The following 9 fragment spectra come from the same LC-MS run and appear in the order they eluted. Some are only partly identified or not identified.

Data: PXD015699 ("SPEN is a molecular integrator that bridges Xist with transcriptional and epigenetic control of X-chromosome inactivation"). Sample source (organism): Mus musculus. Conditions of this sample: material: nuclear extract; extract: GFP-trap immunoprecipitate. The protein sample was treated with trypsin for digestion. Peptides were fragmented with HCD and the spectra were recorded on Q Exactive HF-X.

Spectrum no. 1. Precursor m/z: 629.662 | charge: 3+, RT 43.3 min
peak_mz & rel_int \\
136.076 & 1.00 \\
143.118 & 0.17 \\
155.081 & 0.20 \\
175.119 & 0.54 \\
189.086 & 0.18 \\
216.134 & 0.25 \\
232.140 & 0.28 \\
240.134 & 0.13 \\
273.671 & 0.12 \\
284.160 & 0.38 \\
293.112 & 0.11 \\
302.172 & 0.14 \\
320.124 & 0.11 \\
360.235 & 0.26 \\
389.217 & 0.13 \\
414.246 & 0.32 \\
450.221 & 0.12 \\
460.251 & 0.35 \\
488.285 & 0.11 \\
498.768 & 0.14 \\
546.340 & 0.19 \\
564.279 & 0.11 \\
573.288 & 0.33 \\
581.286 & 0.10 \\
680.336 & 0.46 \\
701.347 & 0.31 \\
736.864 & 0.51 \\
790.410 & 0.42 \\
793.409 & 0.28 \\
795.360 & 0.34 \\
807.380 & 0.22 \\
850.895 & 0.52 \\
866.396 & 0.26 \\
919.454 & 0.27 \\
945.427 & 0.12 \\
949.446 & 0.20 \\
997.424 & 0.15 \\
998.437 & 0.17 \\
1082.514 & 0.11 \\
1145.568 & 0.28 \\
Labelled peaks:
136.08,Y immonium
736.86,y14^2+
284.16,b3-18
573.29,y10^2+
701.35,y13^2+
793.41,y15^2+
1145.57,y10
216.13,y2-18
949.45,y8
189.09,b2
302.17,b3
564.28,y10-18^2+
Top candidate: TSILAAANPVSGHYDRSK (90%)
Intensity explained: 38%; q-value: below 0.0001; Order not fixed by the main ion series: T1-S2, A6-N8, P9-V10, S11-K18
Probably mixed in: SKPGAAM(+15.99)VEMADGYAVDR, 3+, precursor 628.63. Ions: y1 175.12, y3 389.22, y4 460.25, y6 680.34, y7 795.36, y8 866.40

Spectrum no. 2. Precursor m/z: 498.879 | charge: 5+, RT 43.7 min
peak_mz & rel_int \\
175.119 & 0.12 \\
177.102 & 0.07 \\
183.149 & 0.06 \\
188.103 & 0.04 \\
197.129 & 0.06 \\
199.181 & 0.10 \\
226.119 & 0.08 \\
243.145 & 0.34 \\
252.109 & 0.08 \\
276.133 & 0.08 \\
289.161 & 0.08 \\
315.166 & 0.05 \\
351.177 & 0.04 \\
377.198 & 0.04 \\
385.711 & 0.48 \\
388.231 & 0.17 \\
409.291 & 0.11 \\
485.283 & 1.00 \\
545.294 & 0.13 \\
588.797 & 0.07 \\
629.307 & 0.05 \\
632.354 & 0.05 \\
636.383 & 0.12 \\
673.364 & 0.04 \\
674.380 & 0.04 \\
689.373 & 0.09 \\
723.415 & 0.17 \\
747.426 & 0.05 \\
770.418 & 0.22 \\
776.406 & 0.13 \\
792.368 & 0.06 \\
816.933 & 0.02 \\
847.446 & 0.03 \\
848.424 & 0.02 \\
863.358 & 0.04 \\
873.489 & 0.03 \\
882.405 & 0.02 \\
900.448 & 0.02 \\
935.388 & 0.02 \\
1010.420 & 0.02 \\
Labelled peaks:
175.12,y1
252.11,b2
588.80,y10^2+
674.38,y5
351.18,b3
Top candidate: NHVGKPLLKVDLSSEQAEKLER (90%)
Intensity explained: 8%; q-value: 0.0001; Order not fixed by the main ion series: N1-H2, G4-L12, S13-A17, E18-E21

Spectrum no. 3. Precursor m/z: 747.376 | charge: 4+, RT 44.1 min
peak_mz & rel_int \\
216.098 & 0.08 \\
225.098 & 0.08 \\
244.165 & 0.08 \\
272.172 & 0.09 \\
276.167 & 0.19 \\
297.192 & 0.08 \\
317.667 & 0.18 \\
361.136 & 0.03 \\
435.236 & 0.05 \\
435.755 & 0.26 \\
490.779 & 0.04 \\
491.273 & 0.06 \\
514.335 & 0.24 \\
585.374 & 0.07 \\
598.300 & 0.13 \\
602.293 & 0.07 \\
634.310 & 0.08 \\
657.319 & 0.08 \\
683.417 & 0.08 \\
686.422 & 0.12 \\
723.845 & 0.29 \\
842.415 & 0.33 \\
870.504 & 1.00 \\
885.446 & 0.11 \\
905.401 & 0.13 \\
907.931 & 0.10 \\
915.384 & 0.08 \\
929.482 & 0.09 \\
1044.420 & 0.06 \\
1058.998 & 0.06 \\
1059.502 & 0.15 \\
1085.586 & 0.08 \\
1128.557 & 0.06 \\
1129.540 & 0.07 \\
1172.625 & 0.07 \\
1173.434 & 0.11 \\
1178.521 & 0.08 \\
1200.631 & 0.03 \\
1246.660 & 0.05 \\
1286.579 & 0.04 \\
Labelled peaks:
870.50,y9
842.42,b14^2+
435.76,y9^2+
514.34,y5
686.42,y7
907.93,b15^2+
1085.59,y11
216.10,int SQ
297.19,int PAK
657.32,b11^2+
602.29,b5
585.37,y6
1172.63,y12
491.27,y10-17^2+
1059.00,b18^2+
490.78,y10-18^2+
Top candidate: KWSAEEPKEEVELQMSSQPSTAPAKAK (90%)
Intensity explained: 54%; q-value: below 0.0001; Order not fixed by the main ion series: K1-E5, E6-V11, E12-Q14, S17-Q18, P19-S20, P23-K27

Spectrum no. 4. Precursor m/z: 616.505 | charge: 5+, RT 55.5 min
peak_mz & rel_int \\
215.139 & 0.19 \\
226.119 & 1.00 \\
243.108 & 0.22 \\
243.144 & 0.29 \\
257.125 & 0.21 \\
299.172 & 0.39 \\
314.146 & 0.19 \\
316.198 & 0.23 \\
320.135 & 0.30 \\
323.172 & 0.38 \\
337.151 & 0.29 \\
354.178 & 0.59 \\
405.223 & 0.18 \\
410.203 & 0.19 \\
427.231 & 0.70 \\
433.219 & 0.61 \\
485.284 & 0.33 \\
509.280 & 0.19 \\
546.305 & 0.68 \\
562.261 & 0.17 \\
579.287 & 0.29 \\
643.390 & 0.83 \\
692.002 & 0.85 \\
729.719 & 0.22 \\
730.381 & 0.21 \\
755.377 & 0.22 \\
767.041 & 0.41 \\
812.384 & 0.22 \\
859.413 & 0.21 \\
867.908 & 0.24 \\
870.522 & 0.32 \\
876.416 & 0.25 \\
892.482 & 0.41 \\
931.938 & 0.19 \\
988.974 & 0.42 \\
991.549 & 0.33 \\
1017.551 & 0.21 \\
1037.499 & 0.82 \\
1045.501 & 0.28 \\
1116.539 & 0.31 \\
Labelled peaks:
226.12,int PGA
692.00,y16^3+
1037.50,y16^2+
427.23,b4
354.18,int QQP
988.97,y15^2+
767.04,y19^3+
299.17,b3
323.17,int PPQ
1116.54,y8
579.29,int PQQPGA
1045.50,y7
876.42,y13^2+
867.91,y13-17^2+
812.38,y12^2+
730.38,y5
859.41,y6
314.15,int GQQ
931.94,y14-17^2+
410.20,b4-17
Top candidate: IGQQPQQPGAPPQQDYTKAWEEYYKK (90%)
Intensity explained: 56%; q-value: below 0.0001; Order not fixed by the main ion series: I1-Q3, P5-Q7, P8-A10, P12-Q13, D15-K18, E22-K26

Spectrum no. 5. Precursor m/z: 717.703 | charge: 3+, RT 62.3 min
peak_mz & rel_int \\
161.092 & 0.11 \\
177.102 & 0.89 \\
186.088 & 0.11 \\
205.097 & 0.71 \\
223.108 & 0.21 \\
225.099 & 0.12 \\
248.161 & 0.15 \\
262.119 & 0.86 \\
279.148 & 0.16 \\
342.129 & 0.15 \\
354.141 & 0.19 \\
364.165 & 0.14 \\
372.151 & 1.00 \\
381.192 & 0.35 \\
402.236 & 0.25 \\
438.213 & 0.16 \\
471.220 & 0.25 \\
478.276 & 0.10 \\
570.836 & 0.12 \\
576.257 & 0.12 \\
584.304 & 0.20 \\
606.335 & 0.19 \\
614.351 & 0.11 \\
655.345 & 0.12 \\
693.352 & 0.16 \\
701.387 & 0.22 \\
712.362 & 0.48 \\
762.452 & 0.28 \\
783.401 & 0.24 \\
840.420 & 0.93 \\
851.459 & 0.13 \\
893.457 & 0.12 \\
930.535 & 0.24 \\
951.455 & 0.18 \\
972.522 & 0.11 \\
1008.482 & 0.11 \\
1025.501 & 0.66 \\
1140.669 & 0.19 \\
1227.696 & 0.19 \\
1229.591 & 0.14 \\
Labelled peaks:
693.35,y7
248.16,y2
851.46,y17^2+
893.46,y9
161.09,a2
Top candidate: TSNFTLVGSHTLSLSSVGDTK (60%)
Probably mixed in: GFGFGQGAGALVHSE, 2+, precursor 717.34. Ions: b2 205.10, b3 262.12, y3 372.15, y4 471.22, y5 584.30, y6 655.35, y7 712.36, y8 783.40, y9 840.42, y11 1025.50, y13 1229.59

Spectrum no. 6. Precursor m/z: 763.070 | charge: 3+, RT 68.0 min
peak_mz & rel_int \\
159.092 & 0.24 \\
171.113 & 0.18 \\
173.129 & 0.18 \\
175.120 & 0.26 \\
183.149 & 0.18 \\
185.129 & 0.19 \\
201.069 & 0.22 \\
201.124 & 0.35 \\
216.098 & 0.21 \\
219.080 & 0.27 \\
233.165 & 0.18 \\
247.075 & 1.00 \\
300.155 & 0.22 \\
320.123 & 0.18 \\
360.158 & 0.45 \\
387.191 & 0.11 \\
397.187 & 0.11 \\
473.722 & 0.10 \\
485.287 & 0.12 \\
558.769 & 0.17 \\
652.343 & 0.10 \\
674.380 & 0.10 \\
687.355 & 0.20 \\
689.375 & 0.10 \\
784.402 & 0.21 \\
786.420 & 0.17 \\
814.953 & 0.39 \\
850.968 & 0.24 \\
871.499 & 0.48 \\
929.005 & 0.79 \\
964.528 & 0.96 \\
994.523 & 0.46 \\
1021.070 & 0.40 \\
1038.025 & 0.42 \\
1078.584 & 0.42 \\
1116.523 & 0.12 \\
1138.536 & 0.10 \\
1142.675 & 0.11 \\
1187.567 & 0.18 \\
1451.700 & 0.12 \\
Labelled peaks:
247.08,b2
964.53,y16^2+
929.01,y15^2+
871.50,y14^2+
360.16,b3
1078.58,y18^2+
1021.07,y17^2+
814.95,y13^2+
219.08,a2
300.16,int DLA
185.13,int LA
387.19,y3-18
1142.68,y9
674.38,y5
Top candidate: MDLADLTEQQKIVQRLEEK (90%)
Intensity explained: 54%; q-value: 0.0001; Order not fixed by the main ion series: T7-Q10, K11-Q14, R15-K19

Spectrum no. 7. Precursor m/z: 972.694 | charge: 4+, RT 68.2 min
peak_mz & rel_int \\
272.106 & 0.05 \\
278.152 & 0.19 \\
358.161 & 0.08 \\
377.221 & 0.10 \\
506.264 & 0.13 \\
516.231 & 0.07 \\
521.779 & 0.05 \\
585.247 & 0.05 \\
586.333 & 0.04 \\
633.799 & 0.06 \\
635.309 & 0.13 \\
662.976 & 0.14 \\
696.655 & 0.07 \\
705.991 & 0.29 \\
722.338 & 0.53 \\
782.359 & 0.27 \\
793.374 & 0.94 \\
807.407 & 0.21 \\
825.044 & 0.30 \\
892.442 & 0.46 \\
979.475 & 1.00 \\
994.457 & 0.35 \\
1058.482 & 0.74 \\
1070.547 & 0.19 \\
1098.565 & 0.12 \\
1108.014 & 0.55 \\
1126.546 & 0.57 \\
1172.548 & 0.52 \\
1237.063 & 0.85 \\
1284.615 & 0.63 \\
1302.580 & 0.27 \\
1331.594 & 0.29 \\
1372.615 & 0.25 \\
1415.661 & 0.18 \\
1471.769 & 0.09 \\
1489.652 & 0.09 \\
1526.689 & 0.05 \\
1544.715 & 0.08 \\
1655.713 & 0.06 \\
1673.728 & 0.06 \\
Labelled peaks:
979.48,y9
793.37,y7
1237.06,b20^2+
1058.48,b17^2+
1284.62,y12
1126.55,y10
1108.01,b18^2+
722.34,y6
1172.55,b19^2+
892.44,y8
825.04,b20^3+
705.99,b17^3+
1302.58,b21^2+
1372.62,b23-18^2+
807.41,b13^2+
278.15,y2
1415.66,y13
662.98,b16^3+
635.31,y5
506.26,y4
377.22,y3
1489.65,b25-18^2+
358.16,int EVE
1544.72,y14
633.80,y12-18^2+
1655.71,y15-18
1673.73,y15
1526.69,y14-18
521.78,b9^2+
Top candidate: RVAEKELTDRNWDEEDEVEEMGTFSVASEEVMK (99%)
Intensity explained: 86%; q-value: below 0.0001; Order not fixed by the main ion series: R1-D9, R10-D13, E14-D16, G22-T23, M32-K33

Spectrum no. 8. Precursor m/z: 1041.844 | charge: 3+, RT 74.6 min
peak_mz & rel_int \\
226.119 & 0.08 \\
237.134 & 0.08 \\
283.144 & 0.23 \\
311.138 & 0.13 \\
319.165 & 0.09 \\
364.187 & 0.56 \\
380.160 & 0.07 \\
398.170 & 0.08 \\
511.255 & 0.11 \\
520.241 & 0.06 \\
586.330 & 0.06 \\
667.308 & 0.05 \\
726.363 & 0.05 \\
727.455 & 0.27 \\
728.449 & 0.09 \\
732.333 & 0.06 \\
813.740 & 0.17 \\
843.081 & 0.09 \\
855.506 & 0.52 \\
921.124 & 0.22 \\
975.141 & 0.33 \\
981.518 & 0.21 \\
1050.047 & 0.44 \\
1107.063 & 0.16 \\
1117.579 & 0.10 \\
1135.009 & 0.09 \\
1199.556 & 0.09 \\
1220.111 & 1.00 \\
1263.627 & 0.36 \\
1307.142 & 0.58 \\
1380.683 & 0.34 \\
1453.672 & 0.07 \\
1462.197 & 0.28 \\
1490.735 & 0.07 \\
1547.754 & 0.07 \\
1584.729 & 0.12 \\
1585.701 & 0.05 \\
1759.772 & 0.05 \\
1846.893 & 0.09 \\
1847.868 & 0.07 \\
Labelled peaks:
1220.11,y22^2+
1307.14,y24^2+
364.19,b3
855.51,y8
1263.63,y23^2+
1380.68,y25^2+
975.14,y26^3+
1462.20,y26^2+
727.46,y7
283.14,int YF-28
1107.06,y20^2+
311.14,int YF
511.26,b4
1135.01,b20^2+
398.17,int YFS
226.12,int QP
1453.67,y26-17^2+
380.16,int YFS-18
732.33,b13^2+
667.31,b6-18
Top candidate: SIYFSSPEDHSGRLGPEFFDQPAVTLAR (90%)
Intensity explained: 70%; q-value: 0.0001; Order not fixed by the main ion series: S1-I2, P7-E8, D9-R13, L14-D20, P22-R28

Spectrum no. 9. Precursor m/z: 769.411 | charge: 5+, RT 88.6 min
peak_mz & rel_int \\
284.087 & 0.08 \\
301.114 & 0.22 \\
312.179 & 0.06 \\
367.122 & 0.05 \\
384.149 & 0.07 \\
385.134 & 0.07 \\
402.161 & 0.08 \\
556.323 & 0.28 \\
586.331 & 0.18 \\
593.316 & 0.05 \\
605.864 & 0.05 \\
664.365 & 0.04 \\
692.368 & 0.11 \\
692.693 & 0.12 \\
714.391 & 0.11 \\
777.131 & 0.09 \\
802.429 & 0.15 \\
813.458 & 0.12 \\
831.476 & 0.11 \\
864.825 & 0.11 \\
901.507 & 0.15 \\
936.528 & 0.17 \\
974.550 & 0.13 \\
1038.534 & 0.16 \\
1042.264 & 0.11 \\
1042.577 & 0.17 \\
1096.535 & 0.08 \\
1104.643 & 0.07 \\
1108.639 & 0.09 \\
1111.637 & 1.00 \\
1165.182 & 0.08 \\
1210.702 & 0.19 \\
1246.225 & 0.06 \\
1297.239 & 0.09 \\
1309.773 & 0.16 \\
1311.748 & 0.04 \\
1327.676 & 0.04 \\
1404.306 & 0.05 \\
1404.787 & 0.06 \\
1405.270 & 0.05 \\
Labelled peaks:
1111.64,y9
556.32,y9^2+
301.11,b3
1210.70,y10
936.53,y24^3+
1309.77,y11
802.43,y6
901.51,y7
1042.26,y27^3+
864.83,y22^3+
402.16,b4
284.09,b3-17
385.13,b4-17
384.15,b4-18
1246.23,y21^2+
312.18,y2
605.86,y10^2+
1404.31,y24^2+
Top candidate: NGETMSVGFLSQTYLEVIKAEHVVVPIVTFNKHR (90%)
Intensity explained: 60%; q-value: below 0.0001; Order not fixed by the main ion series: N1-E3, M5-V7, G8-L10, S11-Q12, Y14-V23, P26-I27, T29-K32, H33-R34